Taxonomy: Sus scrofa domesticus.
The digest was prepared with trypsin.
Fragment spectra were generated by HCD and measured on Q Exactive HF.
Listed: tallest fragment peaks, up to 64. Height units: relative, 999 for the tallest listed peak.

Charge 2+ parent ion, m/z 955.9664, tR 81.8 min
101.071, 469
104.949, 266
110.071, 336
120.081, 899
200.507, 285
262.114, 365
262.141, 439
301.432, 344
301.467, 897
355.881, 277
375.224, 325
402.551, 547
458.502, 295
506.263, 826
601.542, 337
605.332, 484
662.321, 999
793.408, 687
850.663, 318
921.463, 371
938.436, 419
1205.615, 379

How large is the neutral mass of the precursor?
1909.918 Da, calculated as (m/z − 1.00728) × 2.

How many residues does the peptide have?
A total of 17 residues.

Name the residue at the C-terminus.
It is lysine (K).

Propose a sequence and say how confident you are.
FNQTQSGNIQSTVMLDK
Estimated probability: 99%

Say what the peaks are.
101.071 imm(Q)
120.081 imm(F)
262.114 b2
262.141 y2
375.224 y3
506.263 y4
605.332 y5
793.408 y7
921.463 y8
1205.615 y11

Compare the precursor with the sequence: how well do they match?
Referenced to the computed m/z of 955.9675, the error is -1.1 ppm.

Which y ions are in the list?
y2, y3, y4, y5, y7, y8 and y11.